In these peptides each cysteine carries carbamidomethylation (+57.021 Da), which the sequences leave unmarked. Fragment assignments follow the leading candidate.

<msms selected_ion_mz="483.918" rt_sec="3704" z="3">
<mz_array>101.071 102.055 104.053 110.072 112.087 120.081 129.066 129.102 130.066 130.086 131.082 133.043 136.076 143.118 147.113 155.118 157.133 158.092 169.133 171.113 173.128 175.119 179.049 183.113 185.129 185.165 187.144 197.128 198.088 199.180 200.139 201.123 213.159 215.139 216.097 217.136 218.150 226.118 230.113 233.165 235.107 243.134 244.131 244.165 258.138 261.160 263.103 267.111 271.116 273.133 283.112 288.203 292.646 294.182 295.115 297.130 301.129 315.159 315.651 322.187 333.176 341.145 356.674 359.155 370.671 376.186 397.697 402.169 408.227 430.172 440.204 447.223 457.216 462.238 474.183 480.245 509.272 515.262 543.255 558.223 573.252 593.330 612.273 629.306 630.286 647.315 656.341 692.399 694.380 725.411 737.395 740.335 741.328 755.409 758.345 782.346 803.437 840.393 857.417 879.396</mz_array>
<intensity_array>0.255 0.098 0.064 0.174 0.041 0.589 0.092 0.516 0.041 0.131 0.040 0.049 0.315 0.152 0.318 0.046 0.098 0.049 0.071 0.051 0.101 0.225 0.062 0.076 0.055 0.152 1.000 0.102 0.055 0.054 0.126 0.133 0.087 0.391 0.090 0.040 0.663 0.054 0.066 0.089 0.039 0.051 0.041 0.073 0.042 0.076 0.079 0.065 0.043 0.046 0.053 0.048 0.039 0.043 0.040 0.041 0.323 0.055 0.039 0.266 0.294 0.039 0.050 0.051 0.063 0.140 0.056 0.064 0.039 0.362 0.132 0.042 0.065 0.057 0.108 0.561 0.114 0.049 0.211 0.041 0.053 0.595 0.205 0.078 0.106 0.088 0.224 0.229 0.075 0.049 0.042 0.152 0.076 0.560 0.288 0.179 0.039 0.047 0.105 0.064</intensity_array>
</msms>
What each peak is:
mz,ion
147.113,y1+ +K
218.150,y2+ +A
333.176,y3+ +D
480.245,y4+ +F
593.330,y5+ +I
692.399,y6+ +V
301.129,b2+ +YH
430.172,b3+ +E
543.255,b4+ +L
630.286,b5+ +S
315.651,b5++
758.345,b6+ +Q
857.417,b7+ +V
129.102,y1-H2O+
130.086,y1-NH3+
200.139,y2-H2O+
201.123,y2-NH3+
462.238,y4-H2O+
803.437,y7-NH3+
612.273,b5-H2O+
740.335,b6-H2O+
370.671,b6-H2O++
840.393,b7-NH3+
273.133,a2+
515.262,a4+
185.165,internal-VI-CO
198.088,internal-SQ-H2O
213.159,internal-VI
215.139,internal-EL-CO
216.097,internal-SQ
233.165,internal-IF-CO
235.107,internal-FD-CO
243.134,internal-EL
261.160,internal-IF
263.103,internal-FD
267.111,internal-HE
376.186,internal-IFD
447.223,internal-IFDA
101.071,imm. Q
102.055,imm. E
110.072,imm. H
120.081,imm. F
136.076,imm. Y
Suggested sequence: YHELSQVIFDAK (very strong, 99%)
Intensity explained: 60%
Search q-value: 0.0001

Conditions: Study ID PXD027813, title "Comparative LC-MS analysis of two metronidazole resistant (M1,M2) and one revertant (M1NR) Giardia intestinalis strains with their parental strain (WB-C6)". Sample species: Giardia lamblia ATCC 50803. Proteomic comparison of two UV-mutagenesis-derived, in vitro selected metronidazole-resistant Giardia intestinalis lines (M1, M2) and a spontaneous sensitive revertant (M1NR) with their parental line WB-C6, to find changes underlying metronidazole resistance. Four replicates per line were grown without metronidazole; M1 was also grown with 20 µM metronidazole. Recorded for this sample: material: trophozoite cells; medium: TYI-S-33; strain: WB-C6; genotype: parental, metronidazole sensitive. The digesting enzyme was trypsin. The instrument was Q Exactive Plus, and the fragmentation method was HCD.